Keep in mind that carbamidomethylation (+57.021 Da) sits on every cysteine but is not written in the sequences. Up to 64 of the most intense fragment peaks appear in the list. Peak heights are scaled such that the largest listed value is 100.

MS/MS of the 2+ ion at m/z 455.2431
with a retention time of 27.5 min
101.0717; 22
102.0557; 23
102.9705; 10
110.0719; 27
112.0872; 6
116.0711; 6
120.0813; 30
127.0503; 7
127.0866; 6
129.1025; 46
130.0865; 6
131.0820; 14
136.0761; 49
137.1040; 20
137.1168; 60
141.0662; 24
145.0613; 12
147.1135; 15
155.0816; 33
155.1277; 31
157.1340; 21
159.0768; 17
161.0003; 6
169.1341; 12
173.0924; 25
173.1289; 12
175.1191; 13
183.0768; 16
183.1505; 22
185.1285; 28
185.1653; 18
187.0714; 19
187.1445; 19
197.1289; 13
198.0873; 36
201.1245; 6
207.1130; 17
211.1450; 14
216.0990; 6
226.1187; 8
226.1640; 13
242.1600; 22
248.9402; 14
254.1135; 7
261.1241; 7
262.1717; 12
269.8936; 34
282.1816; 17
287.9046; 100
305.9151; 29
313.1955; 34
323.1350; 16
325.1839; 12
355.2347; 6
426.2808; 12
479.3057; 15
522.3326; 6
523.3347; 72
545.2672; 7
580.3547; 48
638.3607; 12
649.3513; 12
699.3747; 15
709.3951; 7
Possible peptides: {"EAADPLASK(+8.01)": 0.99}
Modified residues: a heavy SILAC label on K9; Elemental formula: C32[13C]6H64N8[15N]2O15; Calculated monoisotopic mass: 908.4695 Da; Explained intensity: 27%; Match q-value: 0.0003; Observed mass: 908.472 Da; Residues whose order the peaks leave open: E1-A2
Ions assigned:
102.0557 → a1
137.1168 → y1-H2O
155.1277 → y1
173.0924 → a2
183.0768 → b2-H2O
242.1600 → y2
254.1135 → b3-H2O
262.1717 → y5++
282.1816 → PLA internal
313.1955 → y3
426.2808 → y4
523.3347 → y5
638.3607 → y6
709.3951 → y7

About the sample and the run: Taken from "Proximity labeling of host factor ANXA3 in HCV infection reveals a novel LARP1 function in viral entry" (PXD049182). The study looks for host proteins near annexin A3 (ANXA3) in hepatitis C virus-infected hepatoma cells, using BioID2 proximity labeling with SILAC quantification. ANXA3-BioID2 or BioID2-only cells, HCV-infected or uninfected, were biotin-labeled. Enzyme: trypsin. Measured on Q Exactive (HCD).